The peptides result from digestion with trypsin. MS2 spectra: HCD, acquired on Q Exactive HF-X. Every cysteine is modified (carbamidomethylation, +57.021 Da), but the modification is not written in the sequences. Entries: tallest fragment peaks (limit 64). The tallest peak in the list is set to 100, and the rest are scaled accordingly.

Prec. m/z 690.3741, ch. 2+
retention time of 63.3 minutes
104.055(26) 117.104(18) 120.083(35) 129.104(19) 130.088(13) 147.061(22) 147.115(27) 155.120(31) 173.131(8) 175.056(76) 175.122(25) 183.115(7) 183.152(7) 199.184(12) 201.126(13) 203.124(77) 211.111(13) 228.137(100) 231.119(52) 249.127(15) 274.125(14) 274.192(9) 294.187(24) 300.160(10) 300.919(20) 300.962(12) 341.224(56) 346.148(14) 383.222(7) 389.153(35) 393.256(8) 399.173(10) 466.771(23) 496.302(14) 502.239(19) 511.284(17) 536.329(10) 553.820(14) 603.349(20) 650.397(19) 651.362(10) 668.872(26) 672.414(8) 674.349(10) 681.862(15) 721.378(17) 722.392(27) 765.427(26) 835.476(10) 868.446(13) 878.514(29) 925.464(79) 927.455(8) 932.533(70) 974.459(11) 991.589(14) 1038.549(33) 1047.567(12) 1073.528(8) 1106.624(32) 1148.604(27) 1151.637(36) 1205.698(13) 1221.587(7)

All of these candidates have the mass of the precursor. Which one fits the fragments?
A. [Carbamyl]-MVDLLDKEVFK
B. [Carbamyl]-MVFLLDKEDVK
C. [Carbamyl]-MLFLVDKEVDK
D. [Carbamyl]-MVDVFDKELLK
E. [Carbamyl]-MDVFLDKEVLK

A ([Carbamyl]-MVDLLDKEVFK). b and y ions matched to peaks: 15 for A, 6 for B, 4 for C, 9 for D and 7 for E.

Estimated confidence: 90%
Peak annotations: 147.115 y1, 294.187 y2, 393.256 y3, 650.397 y5, 765.427 y6, 383.222 y6(2+), 878.514 y7, 991.589 y8, 496.302 y8(2+), 1106.624 y9, 553.820 y9(2+), 1205.698 y10, 603.349 y10(2+), 175.056 b1, 274.125 b2, 389.153 b3, 502.239 b4, 129.104 y1-H2O, 130.088 y1-NH3, 147.061 a1, 681.862 precursor-NH3(2+), 104.055 imm(M), 120.083 imm(F)